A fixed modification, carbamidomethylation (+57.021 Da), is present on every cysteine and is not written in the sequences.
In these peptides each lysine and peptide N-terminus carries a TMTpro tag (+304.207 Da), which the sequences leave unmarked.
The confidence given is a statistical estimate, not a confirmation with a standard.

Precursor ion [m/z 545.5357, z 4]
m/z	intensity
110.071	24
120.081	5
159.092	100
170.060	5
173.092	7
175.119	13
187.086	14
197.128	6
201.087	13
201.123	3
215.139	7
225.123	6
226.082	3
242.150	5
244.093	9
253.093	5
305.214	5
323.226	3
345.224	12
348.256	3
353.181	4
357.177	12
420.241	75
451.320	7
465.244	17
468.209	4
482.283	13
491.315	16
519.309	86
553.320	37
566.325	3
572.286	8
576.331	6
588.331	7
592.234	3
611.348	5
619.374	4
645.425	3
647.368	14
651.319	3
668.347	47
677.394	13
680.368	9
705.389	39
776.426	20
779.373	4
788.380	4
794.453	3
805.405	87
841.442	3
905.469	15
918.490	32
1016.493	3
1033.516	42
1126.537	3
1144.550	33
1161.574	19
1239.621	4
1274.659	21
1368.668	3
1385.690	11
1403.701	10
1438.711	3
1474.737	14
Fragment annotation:
- 159.092: imm. W
- 805.405: y7
- 519.309: b2
- 420.241: b1
- 668.347: y6
- 1033.516: y9
- 705.389: b3
- 553.320: y5
- 1144.550: y10-NH3
- 918.490: y8
- 110.071: imm. H
- 1274.659: y11
- 776.426: b4
- 1161.574: y10
- 491.315: a2
- 905.469: b5
- 1474.737: y13
- 677.394: a3
- 175.119: y1
- 201.087: internal AE
- 482.283: y4
- 345.224: y3
- 357.177: internal LQD
- 1385.690: y12-H2O
- 1403.701: y12
- 244.093: internal QD
- 572.286: y10-H2O++
- 173.092: internal AE-CO
- 305.214: cleaved tag
- 242.150: internal LQ
- 253.093: internal HD
- 788.380: y7-NH3
- 1016.493: y9-NH3
- 651.319: y6-NH3
Candidate: DVWAELQDIHDAHGLR
P(correct): 0.99
Calculated monoisotopic mass: 2178.1143 Da; Error: -0.3 ppm; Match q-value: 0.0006; Protein match: Aftiphilin (Aftph, A0A8I5ZX25); Neutral mass: 2178.114 Da

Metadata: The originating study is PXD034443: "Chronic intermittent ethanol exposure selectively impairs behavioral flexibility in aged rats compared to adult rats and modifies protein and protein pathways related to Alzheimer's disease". This one is from Rattus norvegicus. Recorded for this sample: material: hippocampus; time: aged (70 weeks old at start); tmt mix: ethanol gavage and water gavage rats; fraction: 19. Enzyme: trypsin. What were the spectra measured on? Q Exactive HF.